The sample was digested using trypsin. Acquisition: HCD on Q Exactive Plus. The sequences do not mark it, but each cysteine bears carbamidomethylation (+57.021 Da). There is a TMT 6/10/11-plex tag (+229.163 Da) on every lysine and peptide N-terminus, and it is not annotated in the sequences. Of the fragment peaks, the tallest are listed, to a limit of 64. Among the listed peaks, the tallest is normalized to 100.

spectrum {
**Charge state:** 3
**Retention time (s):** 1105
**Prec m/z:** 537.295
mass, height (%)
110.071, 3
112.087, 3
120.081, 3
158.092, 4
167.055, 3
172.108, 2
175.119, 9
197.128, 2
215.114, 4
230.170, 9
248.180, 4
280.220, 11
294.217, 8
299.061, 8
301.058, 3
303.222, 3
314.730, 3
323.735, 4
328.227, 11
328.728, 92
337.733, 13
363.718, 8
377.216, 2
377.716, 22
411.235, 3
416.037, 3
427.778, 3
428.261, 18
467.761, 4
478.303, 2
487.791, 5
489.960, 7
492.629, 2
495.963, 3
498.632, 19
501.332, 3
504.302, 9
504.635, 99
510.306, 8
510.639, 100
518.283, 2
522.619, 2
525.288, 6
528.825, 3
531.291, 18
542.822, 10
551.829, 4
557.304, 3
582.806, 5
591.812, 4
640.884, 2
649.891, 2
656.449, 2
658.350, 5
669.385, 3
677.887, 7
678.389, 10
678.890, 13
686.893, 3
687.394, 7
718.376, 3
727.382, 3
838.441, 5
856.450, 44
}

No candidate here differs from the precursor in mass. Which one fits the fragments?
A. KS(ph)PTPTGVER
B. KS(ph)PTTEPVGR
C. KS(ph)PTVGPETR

Candidate B, KS(ph)PTTEPVGR. Looking at matched b and y ions, we get 7 for A, 9 for B and 6 for C.

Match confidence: 0.99
Fragment assignments:
504.635 → precursor-H3PO4^3+
328.728 → b2-H3PO4^2+
856.450 → y8
377.716 → b2^2+
531.291 → precursor-H2O^3+
428.261 → y4
542.822 → b6-H3PO4^2+
175.119 → y1
230.170 → whole tag
294.217 → b1^2+
838.441 → y8-H2O
582.806 → b6-H2O^2+
658.350 → y6
467.761 → b4-H2O^2+
158.092 → y1-NH3
215.114 → y2-NH3
591.812 → b6^2+
427.778 → b4-H3PO4^2+
718.376 → b9^2+
557.304 → y5
112.087 → Imm-R-NH3
411.235 → y4-NH3
656.449 → b2-H3PO4
197.128 → int. PV
478.303 → b5-H3PO4^2+
518.283 → b5-H2O^2+
640.884 → b8-H3PO4^2+